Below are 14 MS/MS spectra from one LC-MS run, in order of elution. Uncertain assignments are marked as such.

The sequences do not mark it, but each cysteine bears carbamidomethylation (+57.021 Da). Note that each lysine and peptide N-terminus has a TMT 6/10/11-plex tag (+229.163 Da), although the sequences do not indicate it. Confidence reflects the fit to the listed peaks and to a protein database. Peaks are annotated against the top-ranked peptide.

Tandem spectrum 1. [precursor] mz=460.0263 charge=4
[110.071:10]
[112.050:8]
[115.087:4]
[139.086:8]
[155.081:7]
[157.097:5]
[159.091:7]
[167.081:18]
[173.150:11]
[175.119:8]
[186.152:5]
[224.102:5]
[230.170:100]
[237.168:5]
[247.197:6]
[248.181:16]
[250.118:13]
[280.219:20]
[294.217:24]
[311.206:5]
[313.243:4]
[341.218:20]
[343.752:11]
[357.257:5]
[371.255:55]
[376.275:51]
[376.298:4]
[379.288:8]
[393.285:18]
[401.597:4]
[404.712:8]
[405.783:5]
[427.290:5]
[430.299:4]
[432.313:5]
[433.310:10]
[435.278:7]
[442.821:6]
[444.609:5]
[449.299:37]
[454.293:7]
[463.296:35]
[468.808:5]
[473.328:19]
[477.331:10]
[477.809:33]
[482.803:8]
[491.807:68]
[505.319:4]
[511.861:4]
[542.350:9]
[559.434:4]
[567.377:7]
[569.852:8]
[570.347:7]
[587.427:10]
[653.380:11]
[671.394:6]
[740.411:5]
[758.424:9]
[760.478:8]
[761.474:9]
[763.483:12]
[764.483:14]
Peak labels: y1 (376.275) | y2 (473.328) | y2 2+ (237.168) | y3 (542.350) | y4 (671.394) | y5 (758.424) | b1 (587.427) | b1 2+ (294.217) | b3 2+ (371.255) | b5 2+ (463.296) | b6 2+ (491.807) | y4-H2O (653.380) | y5-H2O (740.411) | b5-H2O 2+ (454.293) | b6-H2O 2+ (482.803) | a1 (559.434) | cleaved tag (230.170)
Proposed sequence: KPGPSGPSES(-h2o)PK
ID confidence: fairly confident, 85%
Alternatives: other (doubtful, 15%)
Modified residues: dehydration on S10
Precursor error: +2.6 ppm

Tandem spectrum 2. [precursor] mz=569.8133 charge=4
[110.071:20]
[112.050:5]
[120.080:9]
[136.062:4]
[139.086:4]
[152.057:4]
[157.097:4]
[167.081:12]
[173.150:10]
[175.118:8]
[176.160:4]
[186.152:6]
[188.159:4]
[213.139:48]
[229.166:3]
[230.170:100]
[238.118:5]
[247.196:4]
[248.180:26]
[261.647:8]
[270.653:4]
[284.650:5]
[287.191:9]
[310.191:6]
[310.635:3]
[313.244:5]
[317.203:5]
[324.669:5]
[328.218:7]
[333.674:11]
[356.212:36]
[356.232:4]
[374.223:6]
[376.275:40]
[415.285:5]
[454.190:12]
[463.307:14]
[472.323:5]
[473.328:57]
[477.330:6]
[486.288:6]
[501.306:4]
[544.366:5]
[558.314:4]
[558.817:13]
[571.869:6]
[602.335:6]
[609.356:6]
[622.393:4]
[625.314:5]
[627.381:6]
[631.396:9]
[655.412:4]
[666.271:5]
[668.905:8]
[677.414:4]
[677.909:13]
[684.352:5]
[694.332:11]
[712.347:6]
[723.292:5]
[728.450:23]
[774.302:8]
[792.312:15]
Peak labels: y1 (376.275) | y2 (473.328) | y4 (631.396) | y5 (728.450) | b4 (792.312) | y5-NH3 2+ (356.212) | b4-H3PO4 (694.332) | b4-H2O (774.302) | cleaved tag (230.170)
Proposed sequence: T(ph)T(ph)LSGPRSKPASPK via the M+2 peak
ID confidence: doubtful, 20%
Alternatives: T(ph)TLS(ph)GPRSKPASPK via the M+2 peak (doubtful, 15%); T(ph)TLSGPRS(ph)KPASPK via the M+2 peak (doubtful, 10%); TT(ph)LS(ph)GPRSKPASPK via the M+2 peak (doubtful, 5%); other (tentative, 50%)

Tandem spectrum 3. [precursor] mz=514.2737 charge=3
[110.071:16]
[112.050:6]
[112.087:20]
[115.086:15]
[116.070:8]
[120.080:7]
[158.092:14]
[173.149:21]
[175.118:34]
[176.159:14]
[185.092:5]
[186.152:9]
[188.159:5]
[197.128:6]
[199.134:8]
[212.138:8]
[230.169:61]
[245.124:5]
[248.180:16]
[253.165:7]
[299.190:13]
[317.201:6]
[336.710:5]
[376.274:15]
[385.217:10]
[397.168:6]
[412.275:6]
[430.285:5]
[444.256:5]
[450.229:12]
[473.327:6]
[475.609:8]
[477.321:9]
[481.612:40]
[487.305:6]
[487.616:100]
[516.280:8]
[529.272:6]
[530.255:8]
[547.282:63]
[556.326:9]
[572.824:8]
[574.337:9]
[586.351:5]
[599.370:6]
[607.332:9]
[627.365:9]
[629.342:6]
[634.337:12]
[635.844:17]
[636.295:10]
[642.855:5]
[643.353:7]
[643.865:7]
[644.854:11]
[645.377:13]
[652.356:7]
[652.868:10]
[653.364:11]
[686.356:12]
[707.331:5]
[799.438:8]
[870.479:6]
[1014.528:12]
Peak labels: y1 (175.118) | y4 (450.229) | y5 (547.282) | y8 2+ (444.256) | y10 2+ (516.280) | y11 2+ (572.824) | b1 (397.168) | y1-NH3 (158.092) | y2-NH3 (245.124) | y5-H2O (529.272) | y5-NH3 (530.255) | y6-NH3 (686.356) | y7-NH3 (799.438) | y8-NH3 (870.479) | y10-NH3 (1014.528) | b2-H3PO4 (412.275) | b4-H3PO4 (556.326) | b4-H2O (636.295) | b5-H3PO4 (627.365) | b5-H2O (707.331) | precursor-H3PO4 3+ (481.612) | immonium R-NH3 (112.087) | cleaved tag (230.169)
Proposed sequence: S(ph)LGSALRPSTSR
ID confidence: fairly confident, 90%
Alternatives: SLGS(ph)ALRPSTSR (doubtful, 5%)
Modified residues: phosphorylation on S1
Precursor error: +1.3 ppm

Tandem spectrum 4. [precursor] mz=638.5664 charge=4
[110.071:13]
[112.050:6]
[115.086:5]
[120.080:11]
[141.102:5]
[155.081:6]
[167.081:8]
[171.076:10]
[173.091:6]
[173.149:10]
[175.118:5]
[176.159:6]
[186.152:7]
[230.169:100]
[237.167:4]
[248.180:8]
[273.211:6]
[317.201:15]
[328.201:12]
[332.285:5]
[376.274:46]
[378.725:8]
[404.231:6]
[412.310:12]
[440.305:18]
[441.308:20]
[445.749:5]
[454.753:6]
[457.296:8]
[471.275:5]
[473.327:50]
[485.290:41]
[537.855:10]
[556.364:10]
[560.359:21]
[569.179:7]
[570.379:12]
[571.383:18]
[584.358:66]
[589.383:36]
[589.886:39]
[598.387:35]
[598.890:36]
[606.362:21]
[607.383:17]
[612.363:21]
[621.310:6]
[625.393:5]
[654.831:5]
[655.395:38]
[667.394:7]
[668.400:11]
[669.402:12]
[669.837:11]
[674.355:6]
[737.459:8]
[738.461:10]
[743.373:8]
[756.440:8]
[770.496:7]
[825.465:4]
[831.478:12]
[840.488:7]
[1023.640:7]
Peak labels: y1 (376.274) | y3 (589.383) | y10 2+ (669.837) | b4 (584.358) | b5 (655.395) | b6 (756.440) | a4 (556.364) | cleaved tag (230.169)
Proposed sequence: TVPGATT(ph)TSSAATETM(ox)ENVK via the M+1 peak
ID confidence: doubtful, 30%
Alternatives: TVPGATTT(ph)SSAATETM(ox)ENVK via the M+1 peak (doubtful, 15%); TVPGATTTS(ph)SAATETM(ox)ENVK via the M+1 peak (doubtful, 15%); TVPGATTTSS(ph)AATETM(ox)ENVK via the M+1 peak (doubtful, 10%); other (doubtful, 30%)

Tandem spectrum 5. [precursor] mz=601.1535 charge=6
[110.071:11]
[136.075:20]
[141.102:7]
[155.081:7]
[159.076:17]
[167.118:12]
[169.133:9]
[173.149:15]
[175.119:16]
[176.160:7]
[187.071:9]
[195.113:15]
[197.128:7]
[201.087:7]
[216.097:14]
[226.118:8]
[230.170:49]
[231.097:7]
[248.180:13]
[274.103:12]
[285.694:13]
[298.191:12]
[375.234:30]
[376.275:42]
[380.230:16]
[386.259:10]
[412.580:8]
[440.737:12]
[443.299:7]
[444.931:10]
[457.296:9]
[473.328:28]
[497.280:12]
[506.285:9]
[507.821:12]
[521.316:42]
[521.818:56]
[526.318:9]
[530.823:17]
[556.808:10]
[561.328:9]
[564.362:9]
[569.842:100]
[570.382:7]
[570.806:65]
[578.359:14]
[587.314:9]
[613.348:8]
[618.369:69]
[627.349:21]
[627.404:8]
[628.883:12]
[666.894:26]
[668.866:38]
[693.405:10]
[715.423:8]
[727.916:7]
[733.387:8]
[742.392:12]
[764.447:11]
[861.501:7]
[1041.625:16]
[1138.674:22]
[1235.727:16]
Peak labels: y1 (175.119) | y3 (375.234) | y5 (587.314) | y7 (1041.625) | y7 2+ (521.316) | y8 (1138.674) | y8 2+ (569.842) | y8 3+ (380.230) | y9 (1235.727) | y9 2+ (618.369) | y9 3+ (412.580) | y10 2+ (666.894) | y10 3+ (444.931) | y11 2+ (715.423) | b5 2+ (506.285) | b6 2+ (570.806) | b7 2+ (627.349) | b9 2+ (742.392) | y8-NH3 2+ (561.328) | b4-H2O 2+ (440.737) | b5-H3PO4 2+ (457.296) | b5-H2O 2+ (497.280) | b6-H3PO4 2+ (521.818) | b7-H3PO4 2+ (578.359) | b8-H3PO4 2+ (628.883) | b8-H2O 2+ (668.866) | b9-H3PO4 2+ (693.405) | b9-H2O 2+ (733.387) | int(SA) (159.076) | int(PP-CO) (167.118) | int(AD) (187.071) | int(PP) (195.113) | int(AE) (201.087) | int(SQ) (216.097) | int(TE) (231.097) | int(SAD) (274.103) | int(PPKPD) (764.447) | int(PPPKPD) (861.501) | cleaved tag (230.170)
Proposed sequence: SKGS(ph)LEITESQSADAEPPPPPKPDLSR via the M+1 peak
ID confidence: tentative, 50%
Alternatives: S(ph)KGSLEITESQSADAEPPPPPKPDLSR via the M+1 peak (tentative, 45%)

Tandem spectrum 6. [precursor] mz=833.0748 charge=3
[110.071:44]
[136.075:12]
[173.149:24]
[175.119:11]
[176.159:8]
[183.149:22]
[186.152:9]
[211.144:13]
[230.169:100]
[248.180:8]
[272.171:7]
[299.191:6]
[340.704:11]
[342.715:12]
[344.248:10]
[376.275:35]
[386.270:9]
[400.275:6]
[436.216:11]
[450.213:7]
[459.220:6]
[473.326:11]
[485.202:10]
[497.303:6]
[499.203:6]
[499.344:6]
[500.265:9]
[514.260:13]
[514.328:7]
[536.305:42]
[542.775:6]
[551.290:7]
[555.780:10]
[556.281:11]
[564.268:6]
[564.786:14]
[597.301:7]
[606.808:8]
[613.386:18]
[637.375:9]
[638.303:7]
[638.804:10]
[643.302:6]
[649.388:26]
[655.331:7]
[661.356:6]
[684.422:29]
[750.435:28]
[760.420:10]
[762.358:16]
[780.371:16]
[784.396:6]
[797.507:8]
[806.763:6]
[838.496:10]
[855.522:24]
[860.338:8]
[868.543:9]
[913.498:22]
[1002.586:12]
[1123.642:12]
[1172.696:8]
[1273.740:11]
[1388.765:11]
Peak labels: y1 (376.275) | y2 (536.305) | y3 (649.388) | y4 (750.435) | y5 (913.498) | y7 (1123.642) | b1 (386.270) | b2 (514.328) | b2-NH3 (497.303) | b4-H3PO4 2+ (340.704) | b7-H3PO4 2+ (514.260) | b8-H3PO4 2+ (564.786) | b9-H3PO4 2+ (638.303) | immonium Y (136.075) | cleaved tag (230.169) | b9-H3PO4 2+ M+1 (638.804)
Proposed sequence: RQPS(ph)MSETM(ox)PLYTLCK via the M+1 peak
ID confidence: confident, 99%
Alternatives: none close
Modified residues: phosphorylation on S4 and oxidation on M9

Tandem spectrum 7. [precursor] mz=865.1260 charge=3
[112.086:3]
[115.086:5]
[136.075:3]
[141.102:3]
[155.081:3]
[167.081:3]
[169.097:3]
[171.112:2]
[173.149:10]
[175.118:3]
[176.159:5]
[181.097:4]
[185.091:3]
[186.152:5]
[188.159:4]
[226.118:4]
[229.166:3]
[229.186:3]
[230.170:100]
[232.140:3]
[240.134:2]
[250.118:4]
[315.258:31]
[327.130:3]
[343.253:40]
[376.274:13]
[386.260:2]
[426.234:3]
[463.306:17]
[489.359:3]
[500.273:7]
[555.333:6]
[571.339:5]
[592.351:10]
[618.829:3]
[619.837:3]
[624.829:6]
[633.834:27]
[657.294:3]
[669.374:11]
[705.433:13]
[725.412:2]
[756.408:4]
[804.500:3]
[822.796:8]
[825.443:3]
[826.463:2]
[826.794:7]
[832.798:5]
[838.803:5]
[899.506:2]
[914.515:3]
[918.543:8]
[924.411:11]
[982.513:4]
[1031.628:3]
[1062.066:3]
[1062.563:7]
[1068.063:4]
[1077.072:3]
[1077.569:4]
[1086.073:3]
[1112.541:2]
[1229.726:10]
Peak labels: y1 (376.274) | y2 (463.306) | y3 (592.351) | y4 (705.433) | y5 (804.500) | y6 (918.543) | y7 (1031.628) | y9 (1229.726) | b1 (343.253) | b3 (555.333) | b4 (669.374) | y18-H3PO4 2+ (1077.072) | b10-H3PO4 2+ (633.834) | a1 (315.258) | int(PS-H2O) (167.081) | int(PS) (185.091) | int(PN(deam)N) (327.130) | int(PTIN) (426.234) | immonium R-NH3 (112.086) | cleaved tag (230.170) | y18-H3PO4 2+ M+1 (1077.569)
Proposed sequence: LPN(deam)NS(ph)SRPSTPTINVLESK
ID confidence: fairly confident, 85%
Alternatives: other (doubtful, 15%)
Modified residues: deamidation on N3 and phosphorylation on S5
Precursor error: -0.2 ppm

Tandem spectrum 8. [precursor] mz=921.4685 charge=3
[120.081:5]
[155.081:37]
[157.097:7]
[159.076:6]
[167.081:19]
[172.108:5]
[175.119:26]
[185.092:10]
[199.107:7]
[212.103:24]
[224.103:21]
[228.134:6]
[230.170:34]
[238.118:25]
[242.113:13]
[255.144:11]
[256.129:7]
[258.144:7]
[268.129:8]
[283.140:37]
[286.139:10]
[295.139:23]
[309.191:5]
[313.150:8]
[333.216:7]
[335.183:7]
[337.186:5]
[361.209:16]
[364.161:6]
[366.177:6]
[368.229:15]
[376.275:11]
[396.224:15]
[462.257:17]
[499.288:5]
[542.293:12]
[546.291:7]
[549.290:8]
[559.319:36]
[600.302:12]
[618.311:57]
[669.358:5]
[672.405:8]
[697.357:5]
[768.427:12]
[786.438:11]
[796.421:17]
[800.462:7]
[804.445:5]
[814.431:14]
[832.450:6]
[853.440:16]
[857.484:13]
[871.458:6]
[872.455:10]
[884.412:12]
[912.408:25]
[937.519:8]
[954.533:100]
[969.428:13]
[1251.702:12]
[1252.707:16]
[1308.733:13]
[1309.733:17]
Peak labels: y1 (175.119) | y5 (559.319) | y6 (672.405) | y8 (800.462) | y9 (857.484) | y10 (954.533) | y13 (1251.702) | y14 (1308.733) | b1 (361.209) | b2 (462.257) | b3 (549.290) | b6 (912.408) | b7 (969.428) | y3-H2O 2+ (172.108) | y5-NH3 (542.293) | b4-H3PO4 (618.311) | b6-H3PO4 (814.431) | b7-H3PO4 (871.458) | a1 (333.216) | a6 (884.412) | int(GP) (155.081) | int(VG) (157.097) | int(GT) (159.076) | int(PS-H2O) (167.081) | int(PS) (185.092) | int(PT) (199.107) | int(GPG) (212.103) | int(GPS-H2O) (224.103) | int(PGT-H2O) (238.118) | int(GPS) (242.113) | int(PGT) (256.129) | int(PTS-H2O) (268.129) | int(PGGA) (283.140) | int(PTS) (286.139) | int(GPGT) (313.150) | int(PGGAL) (396.224) | cleaved tag (230.170) | b7-H3PO4 M+1 (872.455) | y13 M+1 (1252.707) | y14 M+1 (1309.733)
Proposed sequence: MTSS(ph)PVGPGTASAGPSLPGGALPTSVR via the M+1 peak
ID confidence: confident, 98%
Alternatives: none close
Modified residues: phosphorylation on S4

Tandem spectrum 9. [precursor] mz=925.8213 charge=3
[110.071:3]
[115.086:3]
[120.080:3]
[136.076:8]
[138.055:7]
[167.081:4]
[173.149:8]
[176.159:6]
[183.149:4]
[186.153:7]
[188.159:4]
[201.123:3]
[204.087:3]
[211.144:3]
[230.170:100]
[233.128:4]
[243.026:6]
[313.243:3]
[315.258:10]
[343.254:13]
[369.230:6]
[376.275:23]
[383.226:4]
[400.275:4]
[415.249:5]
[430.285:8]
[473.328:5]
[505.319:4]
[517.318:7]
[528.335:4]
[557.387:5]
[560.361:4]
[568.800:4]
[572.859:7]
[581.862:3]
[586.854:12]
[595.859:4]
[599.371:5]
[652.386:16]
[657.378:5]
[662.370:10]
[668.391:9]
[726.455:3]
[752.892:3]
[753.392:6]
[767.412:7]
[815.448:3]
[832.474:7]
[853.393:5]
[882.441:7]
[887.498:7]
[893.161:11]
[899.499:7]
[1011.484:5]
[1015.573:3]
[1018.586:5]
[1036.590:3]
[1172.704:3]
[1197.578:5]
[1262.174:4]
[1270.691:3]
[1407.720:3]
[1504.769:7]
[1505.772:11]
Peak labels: y1 (376.275) | y2 (505.319) | y3 (652.386) | y4 (767.412) | y5 (882.441) | y6 (1011.484) | y8 (1197.578) | y10 (1407.720) | y11 (1504.769) | y11 2+ (752.892) | b1 (343.254) | b2 (430.285) | b3 (517.318) | b8 (1270.691) | b5-H3PO4 (657.378) | b7-H3PO4 (815.448) | b8-H3PO4 (1172.704) | b8-H3PO4 2+ (586.854) | a1 (315.258) | immonium F (120.080) | cleaved tag (230.170) | y11 2+ M+1 (753.392) | y11 M+1 (1505.772)
Proposed sequence: LSSAS(ph)TGKPPLSVEDDFEK via the M+1 peak
ID confidence: leaning, 80%
Alternatives: LSSAST(ph)GKPPLSVEDDFEK via the M+1 peak (doubtful, 15%)

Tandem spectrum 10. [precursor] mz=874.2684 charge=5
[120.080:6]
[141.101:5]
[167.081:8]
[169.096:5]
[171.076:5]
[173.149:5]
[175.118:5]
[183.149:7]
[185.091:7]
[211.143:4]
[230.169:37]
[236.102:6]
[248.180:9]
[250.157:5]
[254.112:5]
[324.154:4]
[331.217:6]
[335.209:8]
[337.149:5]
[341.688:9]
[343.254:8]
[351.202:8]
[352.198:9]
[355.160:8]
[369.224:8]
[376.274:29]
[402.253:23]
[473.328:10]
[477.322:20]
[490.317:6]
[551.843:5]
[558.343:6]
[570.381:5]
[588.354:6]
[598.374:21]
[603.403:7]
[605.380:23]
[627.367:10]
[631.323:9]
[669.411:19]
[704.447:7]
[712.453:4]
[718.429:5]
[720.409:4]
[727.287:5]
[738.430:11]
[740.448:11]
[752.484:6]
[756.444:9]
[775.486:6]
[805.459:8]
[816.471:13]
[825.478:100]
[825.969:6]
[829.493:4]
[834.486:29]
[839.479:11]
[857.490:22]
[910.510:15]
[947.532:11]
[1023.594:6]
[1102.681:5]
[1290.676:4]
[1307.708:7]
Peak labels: y1 (376.274) | y2 (477.322) | y3 (605.380) | y4 (704.447) | y5 (775.486) | y7 (947.532) | b1 (331.217) | b2 (402.253) | b4 (598.374) | b5 (669.411) | b6 (756.444) | b7 (857.490) | y3-NH3 (588.354) | b6-H2O (738.430) | b7-H2O (839.479) | a4 (570.381) | a7 (829.493) | int(PEP) (324.154) | int(PPTKV) (752.484) | cleaved tag (230.169)
Proposed sequence: TAPVASTPSSTPIPALS(ph)PPTKVPEPNENVGDAVQTK via the M+2 peak
ID confidence: doubtful, 25%
Alternatives: TAPVASTPSSTPIPALS(ph)PPTKVPEPNEN(deam)VGDAVQTK via the M+1 peak (doubtful, 20%); TAPVASTPSST(ph)PIPALSPPTKVPEPNENVGDAVQTK via the M+2 peak (doubtful, 20%); TAPVASTPS(ph)STPIPALSPPTKVPEPNENVGDAVQTK via the M+2 peak (doubtful, 5%); other (doubtful, 30%)

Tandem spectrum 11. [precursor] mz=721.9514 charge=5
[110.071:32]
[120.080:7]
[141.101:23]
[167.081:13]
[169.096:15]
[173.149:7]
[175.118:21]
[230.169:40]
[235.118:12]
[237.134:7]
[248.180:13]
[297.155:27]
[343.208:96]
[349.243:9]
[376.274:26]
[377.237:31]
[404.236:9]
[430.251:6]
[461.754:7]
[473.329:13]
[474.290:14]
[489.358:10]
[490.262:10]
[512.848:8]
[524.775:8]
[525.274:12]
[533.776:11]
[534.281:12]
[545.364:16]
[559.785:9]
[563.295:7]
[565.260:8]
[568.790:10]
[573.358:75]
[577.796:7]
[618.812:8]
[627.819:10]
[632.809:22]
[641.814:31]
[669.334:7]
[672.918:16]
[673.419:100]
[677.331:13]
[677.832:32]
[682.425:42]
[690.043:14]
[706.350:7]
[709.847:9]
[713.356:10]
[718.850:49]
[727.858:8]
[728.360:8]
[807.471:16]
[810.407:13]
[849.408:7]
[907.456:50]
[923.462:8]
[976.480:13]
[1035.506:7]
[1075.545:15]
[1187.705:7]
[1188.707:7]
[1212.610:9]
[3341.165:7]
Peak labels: y1 (175.118) | y3 (343.208) | y7 (713.356) | y8 (810.407) | y9 (907.456) | b1 (377.237) | b2 (474.290) | b3 (573.358) | b5 (807.471) | b5 2+ (404.236) | b6 2+ (461.754) | b7 2+ (490.262) | y10-H2O (976.480) | y11-H2O (1075.545) | y12-H2O (1212.610) | b8-H3PO4 2+ (524.775) | b10-H3PO4 2+ (632.809) | b12-H3PO4 2+ (718.850) | b16-H3PO4 2+ (923.462) | a1 (349.243) | a3 (545.364) | int(PA-CO) (141.101) | int(PA) (169.096) | int(PH) (235.118) | int(HV) (237.134) | int(PAQ) (297.155) | int(PPPSAD) (565.260) | immonium H (110.071) | immonium F (120.080) | cleaved tag (230.169)
Proposed sequence: FPVPHN(deam)GS(ph)SEATLPAQMSTLHVSPPPSADPAR
ID confidence: fairly confident, 90%
Alternatives: none close
Modified residues: deamidation on N6 and phosphorylation on S8
Precursor error: -0.5 ppm

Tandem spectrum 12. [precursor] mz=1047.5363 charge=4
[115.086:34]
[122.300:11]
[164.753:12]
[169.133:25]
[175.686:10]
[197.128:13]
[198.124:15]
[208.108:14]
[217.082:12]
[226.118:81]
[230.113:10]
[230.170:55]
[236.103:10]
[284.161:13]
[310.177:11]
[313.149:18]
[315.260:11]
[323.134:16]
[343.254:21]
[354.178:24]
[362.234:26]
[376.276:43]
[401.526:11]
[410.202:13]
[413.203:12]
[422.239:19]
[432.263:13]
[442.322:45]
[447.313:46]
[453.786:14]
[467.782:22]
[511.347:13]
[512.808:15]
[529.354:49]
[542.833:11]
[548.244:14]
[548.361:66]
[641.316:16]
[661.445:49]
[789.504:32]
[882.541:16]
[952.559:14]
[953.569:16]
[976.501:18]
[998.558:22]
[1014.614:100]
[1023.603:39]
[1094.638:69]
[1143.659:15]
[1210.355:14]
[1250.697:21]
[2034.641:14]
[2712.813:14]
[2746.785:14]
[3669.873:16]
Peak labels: y1 (376.276) | y2 (447.313) | y3 (548.361) | y4 (661.445) | y5 (789.504) | y7 (1014.614) | y8 (1143.659) | b1 (343.254) | b2 (442.322) | b3 (529.354) | b8 (952.559) | b9 (1023.603) | b10 (1094.638) | b3-H2O (511.347) | b12-H3PO4 (1250.697) | a1 (315.260) | int(PV-CO) (169.133) | int(PV) (197.128) | int(PQ-CO) (198.124) | int(SE) (217.082) | int(PQ) (226.118) | int(ASA) (230.113) | int(VSP) (284.161) | int(SPQ) (313.149) | int(PQQ) (354.178) | int(PSPQ) (410.202) | int(PVSE) (413.203) | int(PQPV) (422.239) | int(PVSELD) (641.316) | cleaved tag (230.170) | b8 M+1 (953.569)
Proposed sequence: LVSPPASAAASS(ph)PSSSPSPQPVSELDLSSEPQQLTAK via the M+1 peak
ID confidence: doubtful, 30%
Alternatives: LVSPPASAAASSPSSS(ph)PSPQPVSELDLSSEPQQLTAK via the M+1 peak (doubtful, 15%); LVSPPASAAASSPSSSPS(ph)PQPVSELDLSSEPQQLTAK via the M+1 peak (doubtful, 15%); LVSPPASAAASSPSSSPSPQPVSELDLS(ph)SEPQQLTAK via the M+1 peak (doubtful, 5%); other (doubtful, 35%)

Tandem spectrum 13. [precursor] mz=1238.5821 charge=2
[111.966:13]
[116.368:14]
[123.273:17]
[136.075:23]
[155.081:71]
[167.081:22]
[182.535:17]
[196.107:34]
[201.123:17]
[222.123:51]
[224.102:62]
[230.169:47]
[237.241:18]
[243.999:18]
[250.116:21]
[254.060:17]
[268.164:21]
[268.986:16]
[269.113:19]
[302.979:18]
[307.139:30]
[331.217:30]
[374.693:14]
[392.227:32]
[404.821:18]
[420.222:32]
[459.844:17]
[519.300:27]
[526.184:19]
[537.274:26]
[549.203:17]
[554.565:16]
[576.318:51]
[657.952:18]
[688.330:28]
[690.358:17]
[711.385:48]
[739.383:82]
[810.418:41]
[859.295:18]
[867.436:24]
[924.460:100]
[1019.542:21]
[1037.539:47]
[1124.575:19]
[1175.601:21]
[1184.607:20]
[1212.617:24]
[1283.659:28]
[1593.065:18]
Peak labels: y2 (269.113) | b1 (331.217) | b3 (519.300) | b4 (576.318) | b5 (739.383) | b6 (810.418) | b7 (867.436) | b8 (924.460) | b9 (1037.539) | b10 (1124.575) | b9-H2O (1019.542) | a5 (711.385) | int(PGL) (268.164) | immonium Y (136.075) | cleaved tag (230.169)
Proposed sequence: TTSGYAGGLSSAYGGLTS(ph)PGLSY
ID confidence: tentative, 40%
Alternatives: TTSGYAGGLSSAYGGLTSPGLSY(ph) (doubtful, 30%); TTSGYAGGLSS(ph)AYGGLTSPGLSY (doubtful, 10%); TTSGYAGGLSSAYGGLT(ph)SPGLSY (doubtful, 5%); other (doubtful, 15%)

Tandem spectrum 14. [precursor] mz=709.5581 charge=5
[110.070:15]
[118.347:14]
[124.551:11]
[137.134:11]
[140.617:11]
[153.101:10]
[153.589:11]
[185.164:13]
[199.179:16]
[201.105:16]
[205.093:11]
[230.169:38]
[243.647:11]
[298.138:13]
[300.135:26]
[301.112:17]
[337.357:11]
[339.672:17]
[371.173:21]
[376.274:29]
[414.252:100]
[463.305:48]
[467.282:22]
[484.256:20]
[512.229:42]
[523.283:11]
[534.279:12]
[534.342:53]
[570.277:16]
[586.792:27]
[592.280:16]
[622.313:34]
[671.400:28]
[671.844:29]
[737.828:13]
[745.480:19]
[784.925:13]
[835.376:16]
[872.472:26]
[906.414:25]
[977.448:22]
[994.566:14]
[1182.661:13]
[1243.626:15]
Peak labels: y1 (376.274) | y2 (463.305) | y3 (534.342) | y4 (671.400) | y7 (872.472) | y10 2+ (586.792) | y11 (1243.626) | y11 2+ (622.313) | y12 2+ (671.844) | y14 2+ (784.925) | b2 (512.229) | b5 (835.376) | b6 (906.414) | b7 (977.448) | b2-H3PO4 (414.252) | int(PEA) (298.138) | int(PMA) (300.135) | int(ADN) (301.112) | int(PMAA) (371.173) | int(PMAAL) (484.256) | immonium H (110.070) | cleaved tag (230.169)
Proposed sequence: TT(ph)PPEAAQNGQSPMAALILVADNAGGSHASK via the M+1 peak
ID confidence: tentative, 55%
Alternatives: T(ph)TPPEAAQN(deam)GQSPMAALILVADNAGGSHASK (doubtful, 20%); T(ph)TPPEAAQNGQSPMAALILVADNAGGSHASK via the M+1 peak (doubtful, 10%)

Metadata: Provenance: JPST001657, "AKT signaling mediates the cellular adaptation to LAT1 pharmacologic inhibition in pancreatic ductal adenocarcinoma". Organism: Homo sapiens. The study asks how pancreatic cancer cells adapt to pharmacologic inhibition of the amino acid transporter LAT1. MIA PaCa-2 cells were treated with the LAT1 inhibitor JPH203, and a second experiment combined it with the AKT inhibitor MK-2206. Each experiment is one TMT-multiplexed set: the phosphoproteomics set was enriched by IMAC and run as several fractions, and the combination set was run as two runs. Cell lysates digested, labelled with tandem mass tags, phosphopeptides enriched by immobilized metal affinity chromatography (stepwise elution fractions); LC-MS/MS on a Q Exactive with MS2-based TMT quantitation. Enzyme used for proteolysis: trypsin. What were the spectra measured on? Q Exactive.